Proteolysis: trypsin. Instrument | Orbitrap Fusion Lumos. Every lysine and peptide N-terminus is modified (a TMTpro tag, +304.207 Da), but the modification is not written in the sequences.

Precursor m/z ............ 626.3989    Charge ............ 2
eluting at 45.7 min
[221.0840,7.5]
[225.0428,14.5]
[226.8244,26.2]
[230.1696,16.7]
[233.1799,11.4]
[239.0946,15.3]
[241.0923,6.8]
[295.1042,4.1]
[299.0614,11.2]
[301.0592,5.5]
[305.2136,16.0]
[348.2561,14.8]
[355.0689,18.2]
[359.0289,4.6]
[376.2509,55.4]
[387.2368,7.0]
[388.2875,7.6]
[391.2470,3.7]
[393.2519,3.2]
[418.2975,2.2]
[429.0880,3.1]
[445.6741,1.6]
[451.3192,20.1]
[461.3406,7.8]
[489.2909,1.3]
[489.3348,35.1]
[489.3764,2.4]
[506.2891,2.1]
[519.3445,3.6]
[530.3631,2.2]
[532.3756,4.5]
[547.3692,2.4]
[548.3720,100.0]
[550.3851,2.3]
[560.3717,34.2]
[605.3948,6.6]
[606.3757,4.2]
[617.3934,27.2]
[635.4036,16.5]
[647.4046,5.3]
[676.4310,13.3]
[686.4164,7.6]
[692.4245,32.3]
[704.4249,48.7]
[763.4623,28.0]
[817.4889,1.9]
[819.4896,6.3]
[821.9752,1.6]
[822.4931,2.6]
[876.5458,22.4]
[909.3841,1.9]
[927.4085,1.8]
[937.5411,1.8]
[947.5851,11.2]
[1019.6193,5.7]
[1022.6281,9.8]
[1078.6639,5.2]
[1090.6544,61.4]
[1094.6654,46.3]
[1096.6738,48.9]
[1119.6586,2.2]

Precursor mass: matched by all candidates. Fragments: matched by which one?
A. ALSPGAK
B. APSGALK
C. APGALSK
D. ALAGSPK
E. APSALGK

ALAGSPK, labeled D. The counts of b and y ions that match are 6 for A, 3 for B, 3 for C, 11 for D and 3 for E.

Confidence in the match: 99%
Interpreted peaks:
whole tag 305.21
a1 348.26
b1 376.25
y1 451.32
a2 461.34
b2 489.33
y2-H2O 530.36
a3 532.38
y2 548.37
b3 560.37
b4 617.39
y3 635.40
a5 676.43
b5-H2O 686.42
y4 692.42
b5 704.42
y5 763.46
y6 876.55